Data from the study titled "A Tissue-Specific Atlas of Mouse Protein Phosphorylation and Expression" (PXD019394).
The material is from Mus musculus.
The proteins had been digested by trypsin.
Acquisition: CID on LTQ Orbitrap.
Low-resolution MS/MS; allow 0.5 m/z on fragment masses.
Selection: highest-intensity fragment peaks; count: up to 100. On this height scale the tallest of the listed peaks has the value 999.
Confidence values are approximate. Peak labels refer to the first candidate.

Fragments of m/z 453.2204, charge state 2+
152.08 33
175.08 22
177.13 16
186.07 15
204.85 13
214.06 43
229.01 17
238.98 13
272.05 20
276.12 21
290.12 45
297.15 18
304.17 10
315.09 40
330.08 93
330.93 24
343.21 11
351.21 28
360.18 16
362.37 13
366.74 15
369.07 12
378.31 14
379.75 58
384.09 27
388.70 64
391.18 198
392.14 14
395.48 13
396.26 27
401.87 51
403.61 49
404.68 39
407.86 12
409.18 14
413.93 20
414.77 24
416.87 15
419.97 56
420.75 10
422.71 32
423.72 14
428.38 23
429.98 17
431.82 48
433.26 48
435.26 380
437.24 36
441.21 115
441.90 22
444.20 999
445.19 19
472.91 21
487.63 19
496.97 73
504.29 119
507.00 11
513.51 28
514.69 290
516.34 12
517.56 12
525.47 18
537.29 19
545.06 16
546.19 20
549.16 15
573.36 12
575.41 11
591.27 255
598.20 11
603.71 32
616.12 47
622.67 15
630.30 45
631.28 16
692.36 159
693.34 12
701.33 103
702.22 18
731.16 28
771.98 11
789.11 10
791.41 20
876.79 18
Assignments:
175.08: y1 +R
433.26: y3 +EE
504.29: y4 +A
591.27: y5 +S
692.36: y6 +T
396.26: y7++ +V
214.06: b2 +[+43.0058]-AV
315.09: b3 +T
384.09: b4-H2O
444.20: prec-H2O++
693.34: y6 13C
Match: [+43.0058]-AVTSAEER
Match confidence: 90%
Could also be: none close
Elemental formula: C35H60N12O16
Theoretical neutral mass: 904.4250 Da
Intensity explained: 39%
Backbone bonds with an ion: 6 of 7
Protein match: A-kinase anchor protein 12 (Akap12, Q9WTQ5)
Organism: Mus musculus